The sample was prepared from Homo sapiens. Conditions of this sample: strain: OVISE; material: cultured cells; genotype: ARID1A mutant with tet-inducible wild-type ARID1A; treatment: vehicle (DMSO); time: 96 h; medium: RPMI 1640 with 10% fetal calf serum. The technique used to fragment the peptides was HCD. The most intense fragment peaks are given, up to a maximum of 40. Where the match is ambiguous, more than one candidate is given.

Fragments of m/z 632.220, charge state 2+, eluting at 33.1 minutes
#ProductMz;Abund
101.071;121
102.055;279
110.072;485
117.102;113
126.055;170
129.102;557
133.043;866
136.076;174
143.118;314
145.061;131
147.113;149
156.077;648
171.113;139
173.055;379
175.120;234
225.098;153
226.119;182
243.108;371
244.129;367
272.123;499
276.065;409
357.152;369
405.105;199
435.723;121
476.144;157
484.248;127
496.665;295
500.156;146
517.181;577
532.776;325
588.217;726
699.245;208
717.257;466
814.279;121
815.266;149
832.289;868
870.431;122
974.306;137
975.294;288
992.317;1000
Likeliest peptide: DGVC[+57.0215]DEAC[+57.0215]NSH
Assignment confidence: 0.99
Mods: carbamidomethylation on C4 and carbamidomethylation on C8 | Formula: C46H70N16O22S2 | Monoisotopic mass: 1262.4292 Da | Matched intensity: 78% | Source protein: Neurogenic locus notch homolog protein 2 (NOTCH2, Q04721) | Taxon: Homo sapiens | Neutral mass: 1262.425 Da | Residues the ladder does not order: D1-G2
What each peak is:
102.06 → imm. E
110.07 → imm. H
133.04 → imm. C(cam)
145.06 → a2
156.08 → y1
173.06 → b2
225.10 → y2-H2O
243.11 → y2
244.13 → a3
272.12 → b3
276.07 → C[+57.0215]D internal
357.15 → y3
405.11 → C[+57.0215]DE internal
476.14 → C[+57.0215]DEA internal
496.67 → y8^2
500.16 → y4-NH3
517.18 → y4
588.22 → y5
699.25 → y6-H2O
717.26 → y6
814.28 → y7-H2O
815.27 → y7-NH3
832.29 → y7
974.31 → y8-H2O
975.29 → y8-NH3
992.32 → y8